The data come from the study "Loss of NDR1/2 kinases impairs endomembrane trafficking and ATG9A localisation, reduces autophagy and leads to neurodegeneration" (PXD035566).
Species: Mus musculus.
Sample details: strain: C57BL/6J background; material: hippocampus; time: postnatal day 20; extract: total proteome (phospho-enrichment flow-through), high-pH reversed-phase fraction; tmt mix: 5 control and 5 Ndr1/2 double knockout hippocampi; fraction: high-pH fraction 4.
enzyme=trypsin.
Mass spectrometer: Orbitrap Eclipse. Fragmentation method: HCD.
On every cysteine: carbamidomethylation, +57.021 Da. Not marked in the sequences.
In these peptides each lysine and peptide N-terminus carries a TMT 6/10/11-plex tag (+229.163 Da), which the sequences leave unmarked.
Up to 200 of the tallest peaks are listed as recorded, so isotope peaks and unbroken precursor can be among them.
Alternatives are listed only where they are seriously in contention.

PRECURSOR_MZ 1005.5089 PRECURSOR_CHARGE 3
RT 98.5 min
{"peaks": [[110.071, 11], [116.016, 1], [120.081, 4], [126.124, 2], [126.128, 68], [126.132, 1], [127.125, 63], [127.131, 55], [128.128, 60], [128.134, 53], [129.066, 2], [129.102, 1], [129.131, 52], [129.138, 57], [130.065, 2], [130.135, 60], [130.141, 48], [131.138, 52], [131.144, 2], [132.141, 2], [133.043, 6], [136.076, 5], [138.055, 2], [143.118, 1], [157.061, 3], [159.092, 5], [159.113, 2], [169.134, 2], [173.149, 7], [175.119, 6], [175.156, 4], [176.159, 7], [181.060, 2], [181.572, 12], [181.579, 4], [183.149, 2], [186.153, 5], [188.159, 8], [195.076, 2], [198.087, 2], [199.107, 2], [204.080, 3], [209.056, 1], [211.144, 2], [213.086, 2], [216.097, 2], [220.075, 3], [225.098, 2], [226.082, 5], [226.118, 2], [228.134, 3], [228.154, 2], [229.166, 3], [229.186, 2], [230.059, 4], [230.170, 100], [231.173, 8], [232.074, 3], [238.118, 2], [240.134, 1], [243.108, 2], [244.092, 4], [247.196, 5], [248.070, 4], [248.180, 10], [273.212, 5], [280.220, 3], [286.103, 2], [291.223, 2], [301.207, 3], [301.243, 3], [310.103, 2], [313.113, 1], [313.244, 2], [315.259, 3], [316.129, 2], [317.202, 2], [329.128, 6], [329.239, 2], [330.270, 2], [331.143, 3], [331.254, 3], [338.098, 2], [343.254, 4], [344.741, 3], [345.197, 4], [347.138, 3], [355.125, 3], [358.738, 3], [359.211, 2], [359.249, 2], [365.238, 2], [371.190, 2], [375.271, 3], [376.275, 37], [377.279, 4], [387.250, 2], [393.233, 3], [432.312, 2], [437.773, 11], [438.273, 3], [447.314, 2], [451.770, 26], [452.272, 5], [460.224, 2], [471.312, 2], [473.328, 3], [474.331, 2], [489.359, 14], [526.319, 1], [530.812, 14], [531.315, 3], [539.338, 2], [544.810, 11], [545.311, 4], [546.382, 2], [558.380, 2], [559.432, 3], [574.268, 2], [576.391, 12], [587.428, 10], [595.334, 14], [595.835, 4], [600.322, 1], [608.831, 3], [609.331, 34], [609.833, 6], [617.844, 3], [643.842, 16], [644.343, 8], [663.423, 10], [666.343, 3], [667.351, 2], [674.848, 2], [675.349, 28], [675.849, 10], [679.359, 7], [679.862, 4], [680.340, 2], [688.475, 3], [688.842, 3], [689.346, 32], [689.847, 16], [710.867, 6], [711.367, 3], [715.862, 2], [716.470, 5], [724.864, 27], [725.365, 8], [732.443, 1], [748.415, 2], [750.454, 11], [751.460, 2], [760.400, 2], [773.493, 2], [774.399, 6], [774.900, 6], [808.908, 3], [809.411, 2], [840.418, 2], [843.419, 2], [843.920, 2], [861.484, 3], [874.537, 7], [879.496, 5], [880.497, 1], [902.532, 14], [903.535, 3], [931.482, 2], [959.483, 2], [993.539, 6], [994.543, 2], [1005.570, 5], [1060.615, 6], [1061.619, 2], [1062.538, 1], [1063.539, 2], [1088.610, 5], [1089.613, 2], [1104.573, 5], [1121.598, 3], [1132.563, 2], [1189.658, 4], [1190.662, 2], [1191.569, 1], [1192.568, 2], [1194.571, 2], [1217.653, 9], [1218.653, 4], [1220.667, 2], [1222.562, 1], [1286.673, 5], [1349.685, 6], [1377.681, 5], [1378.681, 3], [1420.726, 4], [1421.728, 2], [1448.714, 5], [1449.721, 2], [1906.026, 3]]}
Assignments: [(376.275, "y1+"), (489.359, "y2+"), (576.391, "y3+"), (663.423, "y4+"), (750.454, "y5+"), (879.496, "y6+"), (993.539, "y7+"), (1121.598, "y8+"), (1220.667, "y9+"), (587.428, "b1+"), (716.470, "b2+"), (358.738, "b2++"), (773.493, "b3+"), (387.250, "b3++"), (902.532, "b4+"), (451.770, "b4++"), (1088.610, "b5+"), (544.810, "b5++"), (1217.653, "b6+"), (609.331, "b6++"), (1377.681, "b7+"), (689.346, "b7++"), (1448.714, "b8+"), (724.864, "b8++"), (774.399, "b9++"), (359.249, "y1-NH3+"), (558.380, "y3-H2O+"), (732.443, "y5-H2O+"), (861.484, "y6-H2O+"), (1104.573, "y8-NH3+"), (600.322, "b6-H2O++"), (680.340, "b7-H2O++"), (715.862, "b8-H2O++"), (559.432, "a1+"), (688.475, "a2+"), (874.537, "a4+"), (1060.615, "a5+"), (1189.658, "a6+"), (1349.685, "a7+"), (1420.726, "a8+"), (204.080, "int CA-CO"), (216.097, "int NE-CO"), (220.075, "int CS-CO"), (226.082, "int NE-H2O"), (228.134, "int VQ"), (230.059, "int CS-H2O"), (232.074, "int CA"), (243.108, "int QN"), (244.092, "int NE"), (248.070, "int CS"), (316.129, "int EW"), (329.128, "int VCS-H2O"), (331.143, "int CAV"), (347.138, "int VCS"), (133.043, "Imm-C(cam)"), (159.092, "Imm-W"), (230.170, "whole tag"), (126.124, "reporter"), (126.128, "reporter"), (126.132, "reporter"), (127.125, "reporter"), (127.131, "reporter"), (128.128, "reporter"), (128.134, "reporter"), (129.131, "reporter"), (129.138, "reporter"), (130.135, "reporter"), (130.141, "reporter"), (131.138, "reporter"), (131.144, "reporter"), (132.141, "reporter iso1"), (231.173, "whole tag iso1"), (377.279, "y1+ iso1"), (452.272, "b4++ iso1"), (545.311, "b5++ iso1"), (609.833, "b6++ iso1"), (689.847, "b7++ iso1"), (725.365, "b8++ iso1"), (751.460, "y5+ iso1"), (774.900, "b9++ iso1"), (880.497, "y6+ iso1"), (903.535, "b4+ iso1"), (994.543, "y7+ iso1"), (1061.619, "a5+ iso1"), (1089.613, "b5+ iso1"), (1190.662, "a6+ iso1"), (1218.653, "b6+ iso1"), (1378.681, "b7+ iso1"), (1421.728, "a8+ iso1"), (1449.721, "b8+ iso1")]
Call: KEGEWECAVCSVQNESSSLK
Confidence: confident
PTMs: only the fixed ones; Chemical formula: C119[13C]12H211N30[15N]3O43S2; Monoisotopic mass: 3013.5094 Da; Error: -1.5 ppm; Intensity explained: 74%; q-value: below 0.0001; Protein match: E3 SUMO-protein ligase RanBP2 (Ranbp2, Q9ERU9); Protein positions: 1617-1636; Neutral mass: 3013.505 Da